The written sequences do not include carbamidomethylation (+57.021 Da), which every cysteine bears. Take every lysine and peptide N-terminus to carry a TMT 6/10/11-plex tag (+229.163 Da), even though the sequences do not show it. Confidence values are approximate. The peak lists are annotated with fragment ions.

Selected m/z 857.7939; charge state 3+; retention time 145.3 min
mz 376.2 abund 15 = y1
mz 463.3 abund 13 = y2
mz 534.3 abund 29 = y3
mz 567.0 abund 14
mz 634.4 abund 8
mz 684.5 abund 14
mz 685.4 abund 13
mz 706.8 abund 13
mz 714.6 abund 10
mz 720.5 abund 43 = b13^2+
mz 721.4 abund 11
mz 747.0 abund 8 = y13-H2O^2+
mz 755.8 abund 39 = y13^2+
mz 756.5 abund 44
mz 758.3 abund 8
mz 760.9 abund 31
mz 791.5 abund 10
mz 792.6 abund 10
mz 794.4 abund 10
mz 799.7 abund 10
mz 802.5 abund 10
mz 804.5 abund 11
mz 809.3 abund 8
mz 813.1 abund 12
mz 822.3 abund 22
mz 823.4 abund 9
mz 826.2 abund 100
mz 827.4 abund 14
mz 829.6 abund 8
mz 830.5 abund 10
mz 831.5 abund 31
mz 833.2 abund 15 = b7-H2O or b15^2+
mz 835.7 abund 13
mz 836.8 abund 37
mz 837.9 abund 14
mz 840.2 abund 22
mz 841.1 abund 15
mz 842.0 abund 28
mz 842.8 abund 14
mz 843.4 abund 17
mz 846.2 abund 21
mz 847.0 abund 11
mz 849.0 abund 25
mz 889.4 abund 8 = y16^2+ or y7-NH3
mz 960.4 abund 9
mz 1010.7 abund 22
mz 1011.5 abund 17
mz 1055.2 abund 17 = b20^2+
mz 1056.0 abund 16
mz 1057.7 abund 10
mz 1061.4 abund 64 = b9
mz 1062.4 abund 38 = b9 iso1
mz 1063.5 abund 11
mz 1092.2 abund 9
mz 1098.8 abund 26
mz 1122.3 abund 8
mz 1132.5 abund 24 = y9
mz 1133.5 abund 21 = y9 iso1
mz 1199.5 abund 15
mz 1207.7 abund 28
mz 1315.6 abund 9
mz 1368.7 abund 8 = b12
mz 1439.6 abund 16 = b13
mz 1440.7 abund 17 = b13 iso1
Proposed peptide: TGAM[+15.9949]STGPLPPLAPEGESVASK
Confidence: very low, 35%
Lower-ranked matches: none
Measured neutral mass: 2570.360 Da

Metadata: The sample analysed here came from Mus musculus. Proteins were subjected to digestion with trypsin. MS/MS on Orbitrap Fusion Lumos, fragmentation by CID. Fragment m/z values are accurate only to about 0.5.